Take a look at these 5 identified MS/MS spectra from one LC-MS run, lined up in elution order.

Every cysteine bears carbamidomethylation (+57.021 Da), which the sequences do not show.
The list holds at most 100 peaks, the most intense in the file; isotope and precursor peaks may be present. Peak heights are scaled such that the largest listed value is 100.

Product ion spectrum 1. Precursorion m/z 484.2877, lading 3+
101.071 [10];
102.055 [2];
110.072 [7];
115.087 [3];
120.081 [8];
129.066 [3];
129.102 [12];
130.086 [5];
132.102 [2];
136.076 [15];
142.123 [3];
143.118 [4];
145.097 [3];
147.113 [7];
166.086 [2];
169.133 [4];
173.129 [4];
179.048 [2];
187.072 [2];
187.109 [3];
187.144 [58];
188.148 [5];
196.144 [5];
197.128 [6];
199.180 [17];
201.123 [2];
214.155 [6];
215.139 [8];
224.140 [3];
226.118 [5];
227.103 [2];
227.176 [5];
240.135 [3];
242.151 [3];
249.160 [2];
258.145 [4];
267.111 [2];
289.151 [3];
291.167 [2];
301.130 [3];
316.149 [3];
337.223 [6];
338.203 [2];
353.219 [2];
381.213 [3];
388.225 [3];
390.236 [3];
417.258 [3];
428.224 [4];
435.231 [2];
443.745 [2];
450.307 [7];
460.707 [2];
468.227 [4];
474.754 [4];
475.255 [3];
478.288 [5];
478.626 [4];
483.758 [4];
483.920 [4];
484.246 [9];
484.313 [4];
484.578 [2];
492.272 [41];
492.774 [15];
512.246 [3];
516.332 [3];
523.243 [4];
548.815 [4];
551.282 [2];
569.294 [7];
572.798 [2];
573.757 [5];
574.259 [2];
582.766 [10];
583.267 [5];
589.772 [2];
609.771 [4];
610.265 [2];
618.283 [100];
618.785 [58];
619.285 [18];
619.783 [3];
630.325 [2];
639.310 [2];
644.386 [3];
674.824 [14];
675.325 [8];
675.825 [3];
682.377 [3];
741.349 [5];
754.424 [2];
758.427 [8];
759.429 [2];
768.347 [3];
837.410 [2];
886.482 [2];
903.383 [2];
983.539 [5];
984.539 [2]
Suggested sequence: QIIIPQNQVNRK [almost certain, 99%]
Chemical formula: C63H111N21O18
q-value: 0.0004
Precursor neutral mass: 1449.841 Da
Peptide ends: one end was not made by the enzyme
Peak assignments: 101.071 a1, 129.102 y1-H2O, 130.086 y1-NH3, 147.113 y1, 214.155 a2, 224.140 b2-H2O, 242.151 b2, 337.223 b3-H2O, 417.258 y3, 435.231 y7-NH3 2+, 443.745 y7 2+, 450.307 b4-H2O, 478.288 prec-H2O 3+, 478.626 prec-H2O 3+ 13C, 492.272 y8 2+, 492.774 y8 2+ 13C, 516.332 y4, 548.815 y9 2+, 644.386 y5, 758.427 y6, 759.429 y6 13C, 886.482 y7, 983.539 y8, 984.539 y8 13C

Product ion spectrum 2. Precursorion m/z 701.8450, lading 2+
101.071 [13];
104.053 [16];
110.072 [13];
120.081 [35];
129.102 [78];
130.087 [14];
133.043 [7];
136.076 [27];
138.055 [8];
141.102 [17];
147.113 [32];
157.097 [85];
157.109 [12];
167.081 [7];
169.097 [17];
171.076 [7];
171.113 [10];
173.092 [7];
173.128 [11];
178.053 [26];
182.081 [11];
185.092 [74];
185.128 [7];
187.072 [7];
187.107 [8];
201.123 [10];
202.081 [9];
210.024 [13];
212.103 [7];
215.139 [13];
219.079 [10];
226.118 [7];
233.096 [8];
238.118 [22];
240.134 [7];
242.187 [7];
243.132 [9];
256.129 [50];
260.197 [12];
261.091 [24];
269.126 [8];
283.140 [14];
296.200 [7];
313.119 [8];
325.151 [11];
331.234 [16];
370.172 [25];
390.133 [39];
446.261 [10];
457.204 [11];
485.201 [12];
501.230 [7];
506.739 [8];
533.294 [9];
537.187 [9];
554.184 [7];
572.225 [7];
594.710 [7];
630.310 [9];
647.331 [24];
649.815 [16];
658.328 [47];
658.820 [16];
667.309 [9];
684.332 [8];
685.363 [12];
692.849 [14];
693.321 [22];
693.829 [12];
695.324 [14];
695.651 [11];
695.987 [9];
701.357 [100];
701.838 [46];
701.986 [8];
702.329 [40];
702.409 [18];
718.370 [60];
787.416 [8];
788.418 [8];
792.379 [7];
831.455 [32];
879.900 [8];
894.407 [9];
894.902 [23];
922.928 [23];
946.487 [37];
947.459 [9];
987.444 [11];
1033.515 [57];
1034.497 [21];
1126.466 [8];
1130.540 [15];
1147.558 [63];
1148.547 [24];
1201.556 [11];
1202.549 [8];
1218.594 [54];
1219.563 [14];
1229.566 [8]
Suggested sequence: SPANSDLANSDALK [almost certain, 99%]
Chemical formula: C57H95N17O24
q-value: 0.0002
Source protein: Dynamin-1 (DNM1, Q05193)
Precursor neutral mass: 1401.675 Da
Peptide ends: one end was not made by the enzyme
Peak assignments: 129.102 y1-H2O, 130.087 y1-NH3, 141.102 int PA-CO, 147.113 y1, 157.097 a2, 167.081 b2-H2O, 169.097 int PA, 185.092 b2, 185.128 int LA, 187.072 int DA, 202.081 int NS, 238.118 b3-H2O, 242.187 y2-H2O, 256.129 b3, 260.197 y2, 283.140 int PAN, 331.234 y3, 370.172 b4, 446.261 y4, 457.204 b5, 485.201 int PANSD, 533.294 y5, 572.225 b6, 630.310 y6-NH3, 647.331 y6, 649.815 y13-NH3 2+, 658.328 y13 2+, 667.309 b7-H2O, 718.370 y7, 831.455 y8, 946.487 y9, 1033.515 y10, 1126.466 b12-NH3, 1130.540 y11-NH3, 1147.558 y11, 1218.594 y12

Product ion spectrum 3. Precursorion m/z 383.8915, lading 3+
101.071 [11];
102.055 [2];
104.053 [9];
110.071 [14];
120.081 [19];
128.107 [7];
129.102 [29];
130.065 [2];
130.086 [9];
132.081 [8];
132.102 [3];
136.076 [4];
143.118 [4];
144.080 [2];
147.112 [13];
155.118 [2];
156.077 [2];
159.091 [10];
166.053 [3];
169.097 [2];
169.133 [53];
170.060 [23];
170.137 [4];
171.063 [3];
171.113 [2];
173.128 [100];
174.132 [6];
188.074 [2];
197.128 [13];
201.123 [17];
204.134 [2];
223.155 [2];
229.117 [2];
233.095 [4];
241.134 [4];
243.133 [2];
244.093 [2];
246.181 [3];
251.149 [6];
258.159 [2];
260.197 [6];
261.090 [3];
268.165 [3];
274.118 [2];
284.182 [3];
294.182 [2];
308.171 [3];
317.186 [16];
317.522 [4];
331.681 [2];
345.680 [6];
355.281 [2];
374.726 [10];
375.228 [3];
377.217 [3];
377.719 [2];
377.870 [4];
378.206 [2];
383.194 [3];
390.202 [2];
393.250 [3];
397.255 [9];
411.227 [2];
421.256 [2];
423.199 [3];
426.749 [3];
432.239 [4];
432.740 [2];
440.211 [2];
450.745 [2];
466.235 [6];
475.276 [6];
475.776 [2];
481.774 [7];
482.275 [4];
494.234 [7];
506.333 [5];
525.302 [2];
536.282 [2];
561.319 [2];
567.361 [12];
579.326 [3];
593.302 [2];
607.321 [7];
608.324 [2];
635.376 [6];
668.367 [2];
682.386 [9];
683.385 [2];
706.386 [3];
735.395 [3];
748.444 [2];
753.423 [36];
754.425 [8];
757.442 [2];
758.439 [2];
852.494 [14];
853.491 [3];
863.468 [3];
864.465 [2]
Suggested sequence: TVPVADGLHLK [almost certain, 99%]
Chemical formula: C52H88N14O15
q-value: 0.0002
Source protein: N(G),N(G)-dimethylarginine dimethylaminohydrolase 1 (DDAH1, O94760)
Precursor neutral mass: 1148.653 Da
Peptide ends: one end was not made by the enzyme
Peak assignments: 110.071 Imm-H, 129.102 y1-H2O, 130.086 y1-NH3, 147.112 y1, 173.128 a2, 174.132 a2 13C, 201.123 b2, 244.093 int ADG, 260.197 y2, 268.165 int PVA, 284.182 y5 2+, 308.171 int GLH, 317.186 y9 3+, 317.522 y9 3+ 13C, 377.217 y7 2+, 377.719 y7 2+ 13C, 383.194 int PVAD, 397.255 y3, 421.256 int GLHL, 423.199 int DGLH, 426.749 y8 2+, 440.211 int PVADG, 475.276 y9 2+, 475.776 y9 2+ 13C, 567.361 y5, 682.386 y6, 683.385 y6 13C, 735.395 b8-H2O, 852.494 y8, 853.491 y8 13C

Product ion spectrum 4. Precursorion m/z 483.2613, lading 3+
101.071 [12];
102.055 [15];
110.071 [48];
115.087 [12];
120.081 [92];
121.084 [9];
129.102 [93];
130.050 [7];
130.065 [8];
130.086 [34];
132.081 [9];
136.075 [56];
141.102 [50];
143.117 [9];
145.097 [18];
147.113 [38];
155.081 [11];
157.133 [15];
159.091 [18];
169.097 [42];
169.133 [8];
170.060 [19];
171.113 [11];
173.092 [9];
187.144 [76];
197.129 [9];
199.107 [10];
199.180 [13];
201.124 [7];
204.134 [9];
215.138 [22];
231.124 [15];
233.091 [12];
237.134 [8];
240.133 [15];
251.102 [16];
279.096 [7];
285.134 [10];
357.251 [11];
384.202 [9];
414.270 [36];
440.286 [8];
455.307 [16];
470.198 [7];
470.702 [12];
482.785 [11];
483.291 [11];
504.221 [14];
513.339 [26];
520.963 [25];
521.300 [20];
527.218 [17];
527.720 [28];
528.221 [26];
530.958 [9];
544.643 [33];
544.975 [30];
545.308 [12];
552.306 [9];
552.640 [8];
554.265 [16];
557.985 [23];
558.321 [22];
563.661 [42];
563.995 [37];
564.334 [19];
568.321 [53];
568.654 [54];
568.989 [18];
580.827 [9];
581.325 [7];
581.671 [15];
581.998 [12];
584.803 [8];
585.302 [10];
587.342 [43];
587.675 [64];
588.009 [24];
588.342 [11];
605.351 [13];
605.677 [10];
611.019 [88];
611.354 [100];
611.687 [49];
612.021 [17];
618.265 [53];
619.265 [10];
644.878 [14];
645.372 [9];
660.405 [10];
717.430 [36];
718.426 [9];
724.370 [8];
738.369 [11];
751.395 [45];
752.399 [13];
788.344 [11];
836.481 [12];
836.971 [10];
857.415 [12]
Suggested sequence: RM[Oxidation]AENLGFVGPLK [almost certain, 99%]
Chemical formula: C64H106N18O18S
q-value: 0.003
Source protein: Succinate--CoA ligase [GDP-forming] subunit beta, mitochondrial (SUCLG2, Q96I99)
Precursor neutral mass: 1446.762 Da
Peptide ends: one end was not made by the enzyme
Peak assignments: 102.055 Imm-E, 120.081 Imm-F, 121.084 Imm-F 13C, 129.102 y1-H2O, 130.086 y1-NH3, 147.113 y1, 357.251 y3, 414.270 y4, 504.221 b4, 513.339 y5, 554.265 b5-CH4SO, 618.265 b5, 619.265 b5 13C, 660.405 y6, 717.430 y7, 724.370 b7-CH4SO

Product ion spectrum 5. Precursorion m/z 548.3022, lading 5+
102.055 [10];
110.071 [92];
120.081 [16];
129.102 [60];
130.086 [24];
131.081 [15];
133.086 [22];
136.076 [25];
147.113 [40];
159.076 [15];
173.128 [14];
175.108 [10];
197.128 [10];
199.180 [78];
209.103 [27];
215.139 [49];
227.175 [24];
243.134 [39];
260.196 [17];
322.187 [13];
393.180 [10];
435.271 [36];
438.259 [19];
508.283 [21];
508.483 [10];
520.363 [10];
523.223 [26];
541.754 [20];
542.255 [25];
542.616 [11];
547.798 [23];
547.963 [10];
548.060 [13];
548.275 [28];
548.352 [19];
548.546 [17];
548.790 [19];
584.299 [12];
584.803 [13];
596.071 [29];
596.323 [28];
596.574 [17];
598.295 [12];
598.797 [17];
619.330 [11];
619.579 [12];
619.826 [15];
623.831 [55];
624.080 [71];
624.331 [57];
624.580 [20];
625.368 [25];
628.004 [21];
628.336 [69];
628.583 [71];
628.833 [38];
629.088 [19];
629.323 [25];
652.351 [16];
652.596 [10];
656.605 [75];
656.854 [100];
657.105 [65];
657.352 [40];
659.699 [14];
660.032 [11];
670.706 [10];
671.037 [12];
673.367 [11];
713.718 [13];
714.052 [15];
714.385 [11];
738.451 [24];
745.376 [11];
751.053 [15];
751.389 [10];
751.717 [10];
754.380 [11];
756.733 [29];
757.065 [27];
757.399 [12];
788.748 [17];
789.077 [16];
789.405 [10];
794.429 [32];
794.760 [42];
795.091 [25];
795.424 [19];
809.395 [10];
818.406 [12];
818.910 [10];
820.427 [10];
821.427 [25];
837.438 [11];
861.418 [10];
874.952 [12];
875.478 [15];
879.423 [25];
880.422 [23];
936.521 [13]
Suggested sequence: ILELEEKHREAQVSAQHLEVHLK via the M+1 peak [highly likely, 95%]
Chemical formula: C120H198N36O37
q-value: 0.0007
Source protein: Isoform 4 of Citron Rho-interacting kinase (CIT, O14578-4)
Precursor neutral mass: 2736.475 Da (M+1 peak)
Peak assignments: 102.055 Imm-E, 110.071 Imm-H, 129.102 y1-H2O, 130.086 y1-NH3, 147.113 y1, 199.180 a2, 227.175 b2, 260.196 y2, 438.259 y7 2+, 625.368 y5, 628.004 y16 3+, 628.336 y16 3+ 13C, 670.706 y17 3+, 671.037 y17 3+ 13C, 713.718 y18 3+, 714.052 y18 3+ 13C, 714.385 y18 3+ 13C2, 738.451 y6, 756.733 y19 3+, 757.065 y19 3+ 13C, 757.399 y19 3+ 13C2, 794.429 y20 3+, 794.760 y20 3+ 13C, 795.091 y20 3+ 13C2, 795.424 y20 3+ 13C3, 837.438 y21 3+

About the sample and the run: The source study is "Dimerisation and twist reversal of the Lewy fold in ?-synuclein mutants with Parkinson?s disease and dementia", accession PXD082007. Origin (species): Homo sapiens. The enzyme used for digestion was trypsin. Precursors were fragmented using HCD.